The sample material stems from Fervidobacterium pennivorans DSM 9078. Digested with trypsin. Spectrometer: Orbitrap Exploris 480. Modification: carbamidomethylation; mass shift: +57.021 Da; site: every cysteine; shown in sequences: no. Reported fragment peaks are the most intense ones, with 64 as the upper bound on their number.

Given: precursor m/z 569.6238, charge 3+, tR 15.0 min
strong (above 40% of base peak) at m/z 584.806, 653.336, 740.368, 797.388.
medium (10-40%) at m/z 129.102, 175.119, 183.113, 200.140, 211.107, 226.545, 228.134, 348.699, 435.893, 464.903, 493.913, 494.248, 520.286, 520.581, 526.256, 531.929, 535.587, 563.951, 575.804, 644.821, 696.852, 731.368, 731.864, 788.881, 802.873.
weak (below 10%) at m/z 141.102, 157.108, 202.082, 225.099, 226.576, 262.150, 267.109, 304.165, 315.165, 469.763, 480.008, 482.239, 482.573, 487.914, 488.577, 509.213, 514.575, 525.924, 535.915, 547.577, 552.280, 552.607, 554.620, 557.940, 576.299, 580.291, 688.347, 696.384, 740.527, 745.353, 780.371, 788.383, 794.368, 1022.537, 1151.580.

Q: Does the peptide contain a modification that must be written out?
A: No.

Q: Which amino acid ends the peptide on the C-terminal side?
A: R, that is, arginine.

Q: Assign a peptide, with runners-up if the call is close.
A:
1) LNSSHETIEVHRER: confident

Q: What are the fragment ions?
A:
157.108 y_1-18
175.119 y_1
200.140 a_2
202.082 int(NS)
211.107 b_2-17
225.099 int(SH)
228.134 b_2
267.109 int(HE)
315.165 b_3
348.699 y_5^2
464.903 y_11^3
469.763 y_7^2
493.913 y_12^3
494.248 y_12^3 isotope
520.286 y_8^2
531.929 y_13^3
563.951 precursor-17^3
575.804 y_9-18^2
576.299 y_9-17^2
580.291 y_4-17
584.806 y_9^2
644.821 y_10-17^2
653.336 y_10^2
696.384 y_5
696.852 y_11^2
731.368 y_12-18^2
731.864 y_12-18^2 isotope
740.368 y_12^2
788.383 y_13-18^2
788.881 y_13-17^2
797.388 y_13^2
1022.537 y_8-17
1151.580 y_9-17